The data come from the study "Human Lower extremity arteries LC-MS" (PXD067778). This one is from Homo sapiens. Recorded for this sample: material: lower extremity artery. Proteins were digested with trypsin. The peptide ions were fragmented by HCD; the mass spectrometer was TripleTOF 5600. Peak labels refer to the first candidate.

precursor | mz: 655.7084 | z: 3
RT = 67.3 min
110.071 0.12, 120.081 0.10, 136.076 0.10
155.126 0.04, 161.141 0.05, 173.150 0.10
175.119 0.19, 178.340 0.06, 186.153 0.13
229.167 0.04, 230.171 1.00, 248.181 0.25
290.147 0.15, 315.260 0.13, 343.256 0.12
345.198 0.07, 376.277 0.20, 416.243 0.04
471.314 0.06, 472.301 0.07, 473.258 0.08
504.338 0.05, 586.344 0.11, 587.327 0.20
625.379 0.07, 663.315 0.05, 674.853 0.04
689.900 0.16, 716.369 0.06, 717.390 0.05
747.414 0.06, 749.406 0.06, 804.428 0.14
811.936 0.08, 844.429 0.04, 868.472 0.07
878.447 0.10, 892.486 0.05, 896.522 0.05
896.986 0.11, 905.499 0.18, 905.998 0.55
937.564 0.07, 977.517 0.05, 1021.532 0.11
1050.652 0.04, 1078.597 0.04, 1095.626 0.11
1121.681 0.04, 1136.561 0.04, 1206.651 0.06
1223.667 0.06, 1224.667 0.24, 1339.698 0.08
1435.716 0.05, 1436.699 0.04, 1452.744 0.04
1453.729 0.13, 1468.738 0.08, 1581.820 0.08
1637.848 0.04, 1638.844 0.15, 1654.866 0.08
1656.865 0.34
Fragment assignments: none made
Shortlist: unidentified
Neutral mass: 1964.103 Da